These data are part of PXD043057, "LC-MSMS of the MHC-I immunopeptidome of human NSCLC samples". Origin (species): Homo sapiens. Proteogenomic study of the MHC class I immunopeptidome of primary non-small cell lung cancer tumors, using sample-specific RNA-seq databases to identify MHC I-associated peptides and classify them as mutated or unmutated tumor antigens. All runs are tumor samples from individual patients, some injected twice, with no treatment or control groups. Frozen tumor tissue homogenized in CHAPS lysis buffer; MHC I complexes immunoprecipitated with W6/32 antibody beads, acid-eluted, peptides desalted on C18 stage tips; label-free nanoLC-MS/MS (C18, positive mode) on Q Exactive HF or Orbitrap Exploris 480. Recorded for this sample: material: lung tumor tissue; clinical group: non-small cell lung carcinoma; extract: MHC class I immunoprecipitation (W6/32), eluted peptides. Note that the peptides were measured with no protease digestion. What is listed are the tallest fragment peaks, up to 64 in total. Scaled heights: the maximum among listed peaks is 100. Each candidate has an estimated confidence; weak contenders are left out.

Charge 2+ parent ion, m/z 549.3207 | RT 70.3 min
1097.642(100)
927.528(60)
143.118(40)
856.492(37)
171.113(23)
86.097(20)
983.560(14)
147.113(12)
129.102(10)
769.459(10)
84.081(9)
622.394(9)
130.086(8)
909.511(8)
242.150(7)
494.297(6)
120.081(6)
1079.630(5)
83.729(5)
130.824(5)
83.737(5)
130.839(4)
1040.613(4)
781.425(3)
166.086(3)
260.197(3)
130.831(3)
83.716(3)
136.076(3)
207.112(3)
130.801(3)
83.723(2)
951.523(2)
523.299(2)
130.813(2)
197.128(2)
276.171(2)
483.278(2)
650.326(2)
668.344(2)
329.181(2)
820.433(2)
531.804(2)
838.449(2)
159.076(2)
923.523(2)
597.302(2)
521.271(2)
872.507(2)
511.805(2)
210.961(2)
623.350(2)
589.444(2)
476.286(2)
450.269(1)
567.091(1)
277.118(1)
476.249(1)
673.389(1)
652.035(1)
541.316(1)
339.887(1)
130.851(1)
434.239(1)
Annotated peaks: 84.081 immonium K-NH3, 86.097 immonium L/I, 120.081 immonium F, 129.102 y1-H2O, 130.086 y1-NH3, 143.118 a2, 147.113 y1, 159.076 int. AS, 171.113 b2, 242.150 b3, 260.197 y2, 276.171 int. FK, 329.181 b4, 434.239 int. ASFK, 476.249 b5, 476.286 y4-H2O, 494.297 y4, 511.805 y9-H2O(2+), 622.394 y5, 769.459 y6, 820.433 b8-H2O, 838.449 b8, 856.492 y7, 909.511 y8-H2O, 927.528 y8, 951.523 b9, 1040.613 y9
First choice: GLASFKSFLK
Est. probability: 0.99
Not ruled out: nothing close
Monoisotopic mass: 1096.6281 Da
Mass error: -1.1 ppm
Intensity explained: 60%
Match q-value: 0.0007
Species: Homo sapiens
Residues the ladder does not order: S7-F8